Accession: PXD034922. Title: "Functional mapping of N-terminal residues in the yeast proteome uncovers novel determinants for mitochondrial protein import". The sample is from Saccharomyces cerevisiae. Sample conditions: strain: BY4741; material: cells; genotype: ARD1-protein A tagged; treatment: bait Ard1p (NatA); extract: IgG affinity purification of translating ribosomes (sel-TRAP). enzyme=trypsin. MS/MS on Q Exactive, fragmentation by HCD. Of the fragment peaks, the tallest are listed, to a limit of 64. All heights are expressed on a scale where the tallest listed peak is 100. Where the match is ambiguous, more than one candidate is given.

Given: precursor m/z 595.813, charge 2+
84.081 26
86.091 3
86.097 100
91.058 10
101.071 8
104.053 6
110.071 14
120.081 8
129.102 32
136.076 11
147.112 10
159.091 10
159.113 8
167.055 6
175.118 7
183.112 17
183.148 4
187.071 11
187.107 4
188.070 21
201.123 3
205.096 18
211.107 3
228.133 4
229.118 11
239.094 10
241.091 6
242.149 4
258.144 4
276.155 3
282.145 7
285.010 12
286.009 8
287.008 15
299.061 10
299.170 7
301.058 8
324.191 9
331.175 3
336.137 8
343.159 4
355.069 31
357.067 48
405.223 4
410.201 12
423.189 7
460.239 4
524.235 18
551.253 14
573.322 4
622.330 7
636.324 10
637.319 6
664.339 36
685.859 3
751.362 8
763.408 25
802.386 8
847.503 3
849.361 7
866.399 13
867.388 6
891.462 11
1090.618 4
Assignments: 86.097 immonium L/I, 101.071 immonium Q, 120.081 immonium F, 175.118 y1, 187.071 b2, 282.145 b3-H2O, 299.170 internal GLQ, 410.201 b4-H2O, 551.253 y4, 664.339 y5, 763.408 y6, 891.462 y7
Hits: {"EGLQVLNFDR": "99%"}
Chemical formula: C52H83N15O17
Calculated mass: 1189.6091 Da
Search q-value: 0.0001
From protein: ATP-dependent DNA helicase PIF1 (PIF1, P07271)
Species: Saccharomyces cerevisiae